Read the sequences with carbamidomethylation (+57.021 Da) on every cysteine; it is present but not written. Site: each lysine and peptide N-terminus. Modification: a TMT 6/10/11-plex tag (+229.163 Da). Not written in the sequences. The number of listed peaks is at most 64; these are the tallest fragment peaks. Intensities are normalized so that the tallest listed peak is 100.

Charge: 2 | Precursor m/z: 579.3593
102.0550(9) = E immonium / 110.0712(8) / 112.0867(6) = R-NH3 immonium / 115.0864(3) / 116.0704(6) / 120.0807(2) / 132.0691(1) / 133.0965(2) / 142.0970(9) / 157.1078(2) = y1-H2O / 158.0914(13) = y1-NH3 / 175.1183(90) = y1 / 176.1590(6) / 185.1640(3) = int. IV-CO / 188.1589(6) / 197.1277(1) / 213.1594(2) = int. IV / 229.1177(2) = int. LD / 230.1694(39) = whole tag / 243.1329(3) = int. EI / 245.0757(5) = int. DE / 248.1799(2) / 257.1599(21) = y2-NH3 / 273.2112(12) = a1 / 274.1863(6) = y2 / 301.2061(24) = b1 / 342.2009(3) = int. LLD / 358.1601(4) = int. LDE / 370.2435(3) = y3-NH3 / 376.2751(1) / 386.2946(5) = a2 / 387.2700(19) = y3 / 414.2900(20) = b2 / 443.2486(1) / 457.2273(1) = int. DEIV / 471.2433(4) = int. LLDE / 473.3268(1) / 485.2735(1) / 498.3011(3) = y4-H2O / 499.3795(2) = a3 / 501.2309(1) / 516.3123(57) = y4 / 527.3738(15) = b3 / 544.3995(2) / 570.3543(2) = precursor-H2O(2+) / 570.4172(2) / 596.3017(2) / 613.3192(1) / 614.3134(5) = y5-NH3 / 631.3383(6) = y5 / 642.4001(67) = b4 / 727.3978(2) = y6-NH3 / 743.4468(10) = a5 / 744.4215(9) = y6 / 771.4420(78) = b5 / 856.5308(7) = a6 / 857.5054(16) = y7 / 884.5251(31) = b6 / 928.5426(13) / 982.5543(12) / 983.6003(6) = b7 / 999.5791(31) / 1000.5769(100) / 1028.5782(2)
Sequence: ALLDEIVR (99%)
Mods: only the fixed ones; Chemical formula: C49[13C]4H93N12[15N]O15; Calculated mass: 1156.7019 Da; Share of listed intensity explained: 74%; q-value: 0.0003; Organism: Nematostella vectensis; Stretches of unproven order: none

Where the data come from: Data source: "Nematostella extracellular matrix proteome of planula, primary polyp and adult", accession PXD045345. Sample source (organism): Nematostella vectensis. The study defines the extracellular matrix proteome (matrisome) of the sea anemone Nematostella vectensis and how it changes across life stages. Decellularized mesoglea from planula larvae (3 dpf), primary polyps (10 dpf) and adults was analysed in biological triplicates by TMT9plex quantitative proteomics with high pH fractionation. Proteins were proteolysed with trypsin. The experiment used Q Exactive as its mass spectrometer.